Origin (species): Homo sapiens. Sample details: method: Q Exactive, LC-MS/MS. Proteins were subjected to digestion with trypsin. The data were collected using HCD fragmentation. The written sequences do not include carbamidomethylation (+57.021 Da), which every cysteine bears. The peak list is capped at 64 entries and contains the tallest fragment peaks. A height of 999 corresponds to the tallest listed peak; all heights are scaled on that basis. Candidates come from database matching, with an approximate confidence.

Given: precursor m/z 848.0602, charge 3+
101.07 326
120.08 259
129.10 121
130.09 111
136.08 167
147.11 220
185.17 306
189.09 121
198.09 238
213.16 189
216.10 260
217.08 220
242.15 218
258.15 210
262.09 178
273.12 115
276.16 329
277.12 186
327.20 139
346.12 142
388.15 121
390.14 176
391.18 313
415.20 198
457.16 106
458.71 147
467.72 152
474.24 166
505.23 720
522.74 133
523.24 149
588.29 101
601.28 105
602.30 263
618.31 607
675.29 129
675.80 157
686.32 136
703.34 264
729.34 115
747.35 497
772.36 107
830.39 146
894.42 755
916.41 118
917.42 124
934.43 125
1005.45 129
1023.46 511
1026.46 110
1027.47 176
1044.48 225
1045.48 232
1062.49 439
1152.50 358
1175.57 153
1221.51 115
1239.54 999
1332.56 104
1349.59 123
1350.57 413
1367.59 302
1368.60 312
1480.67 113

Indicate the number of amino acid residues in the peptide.
Residue count: 22.

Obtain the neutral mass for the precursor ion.
2541.159 Da. Working: subtract the proton mass 1.00728 from the m/z, then multiply by 3.

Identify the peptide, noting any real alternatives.
LVNM[+15.9949]QTSGSQIQSEEFELNDEK - almost certain

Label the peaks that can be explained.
{"y(1)": 147.11, "y(2)": 276.16, "y(3)": 391.18, "y(4)": 505.23, "y(5)": 618.31, "y(6)": 747.35, "y(7)": 894.42, "y(8)": 1023.46, "y(9)": 1152.50, "y(10)": 1239.54, "y(11)": 1367.59, "b(2)": 213.16, "b(3)": 327.20, "b(4)": 474.24, "b(5)": 602.30, "b(6)": 703.34, "b(9)": 934.43, "b(10)": 1062.49, "b(11)": 1175.57, "y(1)-H2O": 129.10, "y(1)-NH3": 130.09, "y(2)-H2O": 258.15, "y(5)-NH3": 601.28, "y(6)-H2O": 729.34, "y(8)-H2O": 1005.45, "y(11)-H2O": 1349.59, "y(11)-NH3": 1350.57, "y(18)-NH3++": 1026.46, "b(6)-NH3": 686.32, "b(7)-H2O": 772.36, "b(9)-H2O": 916.41, "b(10)-H2O": 1044.48, "a(2)": 185.17, "internal-TS": 189.09, "internal-SQ-H2O": 198.09, "internal-SQ": 216.10, "internal-SE": 217.08, "internal-QI": 242.15, "internal-NM[+15.9949]": 262.09, "internal-GSQ": 273.12, "internal-EF": 277.12, "internal-SEE": 346.12, "internal-NM[+15.9949]Q": 390.14, "Q immonium": 101.07, "F immonium": 120.08, "b(9)-H2O isotope": 917.42, "b(10)-H2O isotope": 1045.48, "y(11) isotope": 1368.60}

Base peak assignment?
The identity of the m/z 1239.54 peak is y(10): the last 10 residues (SEEFELNDEK), charge 1+.

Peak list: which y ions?
y1, y2, y3, y4, y5, y6, y7, y8, y9, y10 and y11.